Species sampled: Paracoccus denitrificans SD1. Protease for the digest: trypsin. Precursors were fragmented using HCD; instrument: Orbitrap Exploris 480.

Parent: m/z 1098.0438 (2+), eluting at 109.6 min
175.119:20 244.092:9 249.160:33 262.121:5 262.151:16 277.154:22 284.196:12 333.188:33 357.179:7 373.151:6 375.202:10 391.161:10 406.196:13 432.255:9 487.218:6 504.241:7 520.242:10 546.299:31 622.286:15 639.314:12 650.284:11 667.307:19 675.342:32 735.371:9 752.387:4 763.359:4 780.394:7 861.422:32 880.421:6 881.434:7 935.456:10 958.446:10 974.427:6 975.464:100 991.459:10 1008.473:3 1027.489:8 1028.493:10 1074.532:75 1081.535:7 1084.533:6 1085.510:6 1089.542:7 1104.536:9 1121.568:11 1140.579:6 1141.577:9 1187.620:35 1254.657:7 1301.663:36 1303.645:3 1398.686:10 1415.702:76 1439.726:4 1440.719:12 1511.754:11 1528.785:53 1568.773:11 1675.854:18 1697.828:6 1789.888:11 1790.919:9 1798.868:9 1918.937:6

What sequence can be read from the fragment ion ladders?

Precursor record: m/z 1098.0438 | charge 2+ | neutral mass 2194.073 Da.

Start at 19.018 (water plus a proton) and follow the y series from the C-terminus:
y1 175.119: +156.101 = R
y2 262.151: +87.032 = S
y3 333.188: +71.037 = A
y4 432.255: +99.067 = V
y5 546.299: +114.044 = N
y6 675.342: +129.043 = E
y7 861.422: +186.080 = W
y8 975.464: +114.042 = N
y9 1074.532: +99.068 = V
y10 1187.620: +113.088 = L/I
y11 1301.663: +114.043 = N
y12 1415.702: +114.039 = N
y13 1528.785: +113.083 = L/I
y14 1675.854: +147.069 = F
y15 1789.888: +114.034 = N
y16 1918.937: +129.049 = E
Between the last y ion and the whole peptide (MH+): 276.14 = maybe L/I + Y; order not shown

Series: b; read from: N-terminus; start: a proton (1.007):
b2 277.154: +276.147 = maybe L/I + Y; order not shown
b3 406.196: +129.042 = E
b4 520.242: +114.046 = N
b5 667.307: +147.065 = F
b6 780.394: +113.087 = L/I
b8 1008.473: +228.079 = maybe M + P, or N + N; order not shown
b9 1121.568: +113.095 = L/I

These singly charged ions give only part of the sequence: <276.147>ENFLNNLVNWENVASR. Any L could be I.

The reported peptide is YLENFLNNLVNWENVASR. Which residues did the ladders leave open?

- YL: calculated 276.147, observed 276.147
The whole peptide comes to 2194.081 Da, against 2194.073 measured.

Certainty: secure, 99%
Annotation: y1+ 175.119, internal EN 244.092, a2+ 249.160, y2+ 262.151, b2+ 277.154, y3+ 333.188, internal LEN 357.179, internal ENF-H2O 373.151, internal NFL 375.202, internal ENF 391.161, b3+ 406.196, y4+ 432.255, internal LENF 504.241, b4+ 520.242, y5+ 546.299, a5+ 639.314, b5-NH3+ 650.284, b5+ 667.307, y6+ 675.342, b6-NH3+ 763.359, b6+ 780.394, y7+ 861.422, y8+ 975.464, b8-NH3+ 991.459, b8+ 1008.473, y9+ 1074.532, parent-NH3++ 1089.542, b9-NH3+ 1104.536, b9+ 1121.568, y10+ 1187.620, y11+ 1301.663, y12-NH3+ 1398.686, y12+ 1415.702, y13-NH3+ 1511.754, y13+ 1528.785, y14+ 1675.854, y15+ 1789.888, y16+ 1918.937